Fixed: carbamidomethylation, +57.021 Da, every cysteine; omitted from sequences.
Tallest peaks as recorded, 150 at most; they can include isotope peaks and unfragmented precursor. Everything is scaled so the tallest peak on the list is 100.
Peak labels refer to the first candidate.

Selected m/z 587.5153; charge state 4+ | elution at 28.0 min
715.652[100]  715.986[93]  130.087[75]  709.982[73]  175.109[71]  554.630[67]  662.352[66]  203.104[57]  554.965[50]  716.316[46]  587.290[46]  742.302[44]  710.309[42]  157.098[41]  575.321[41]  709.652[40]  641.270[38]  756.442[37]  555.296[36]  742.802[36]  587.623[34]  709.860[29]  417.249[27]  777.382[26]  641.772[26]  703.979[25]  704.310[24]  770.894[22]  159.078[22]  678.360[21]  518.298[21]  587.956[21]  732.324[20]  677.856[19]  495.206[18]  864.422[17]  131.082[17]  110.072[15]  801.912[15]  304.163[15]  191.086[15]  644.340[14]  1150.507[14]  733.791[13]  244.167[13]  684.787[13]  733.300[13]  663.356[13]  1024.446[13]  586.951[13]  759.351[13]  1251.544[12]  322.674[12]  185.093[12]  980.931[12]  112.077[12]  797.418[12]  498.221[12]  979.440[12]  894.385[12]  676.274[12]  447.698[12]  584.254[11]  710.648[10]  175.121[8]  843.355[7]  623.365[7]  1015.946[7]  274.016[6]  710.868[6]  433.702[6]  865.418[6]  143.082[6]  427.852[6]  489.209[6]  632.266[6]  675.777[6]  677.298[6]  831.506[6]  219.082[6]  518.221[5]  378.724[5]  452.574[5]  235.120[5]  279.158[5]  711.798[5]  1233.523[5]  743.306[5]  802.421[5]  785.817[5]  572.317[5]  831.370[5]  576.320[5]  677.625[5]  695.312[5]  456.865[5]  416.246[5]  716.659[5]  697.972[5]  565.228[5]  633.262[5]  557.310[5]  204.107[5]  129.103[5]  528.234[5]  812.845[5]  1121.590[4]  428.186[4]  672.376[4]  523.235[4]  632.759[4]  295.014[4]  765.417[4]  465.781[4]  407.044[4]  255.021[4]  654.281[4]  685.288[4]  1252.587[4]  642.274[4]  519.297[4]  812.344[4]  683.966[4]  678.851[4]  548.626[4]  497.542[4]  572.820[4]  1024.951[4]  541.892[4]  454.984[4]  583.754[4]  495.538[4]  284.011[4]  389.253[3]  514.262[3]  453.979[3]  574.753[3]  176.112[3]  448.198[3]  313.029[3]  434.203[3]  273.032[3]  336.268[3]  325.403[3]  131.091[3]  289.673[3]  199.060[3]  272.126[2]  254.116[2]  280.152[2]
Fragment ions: 110.072 H immonium, 131.082 int TG-CO, 159.078 int TG, 175.109 a2, 175.121 y1, 176.112 a2 M+1, 185.093 b2-H2O, 203.104 b2, 204.107 b2 M+1, 254.116 int PSS-H2O, 272.126 int PSS, 279.158 y5-H2O++, 304.163 y2, 322.674 y6-H2O++, 417.249 y3, 456.865 b13+++, 495.206 b14+++, 495.538 b14+++ M+1, 518.298 y4, 519.297 y4 M+1, 557.310 y5-H2O, 575.321 y5, 576.320 y5 M+1, 644.340 y6-H2O, 654.281 y18+++, 662.352 y6, 663.356 y6 M+1, 715.652 y20+++, 715.986 y20+++ M+1, 716.316 y20+++ M+2, 733.300 b14-H2O++, 733.791 b14-NH3++, 742.302 b14++, 742.802 b14++ M+1, 743.306 b14++ M+2, 759.351 y7-H2O, 777.382 y7, 785.817 b15++, 812.344 b8, 843.355 b16++, 864.422 y8, 865.418 y8 M+1, 979.440 y9, 980.931 y18++, 1015.946 y19-NH3++, 1024.446 y19++, 1024.951 y19++ M+1, 1150.507 y11, 1233.523 y12-H2O, 1251.544 y12
Plausible peptides: {"TTPSSNHSFHTGNDSDSGTLER": "99%"}
Modified residues: none
Elemental formula: C94H143N31O40
Backbone bonds with an ion: 15 of 21
Order taken from the database: S5-S8, F9-H10, G12-N13

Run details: The sample under study is from Homo sapiens. Fragmentation mode: HCD.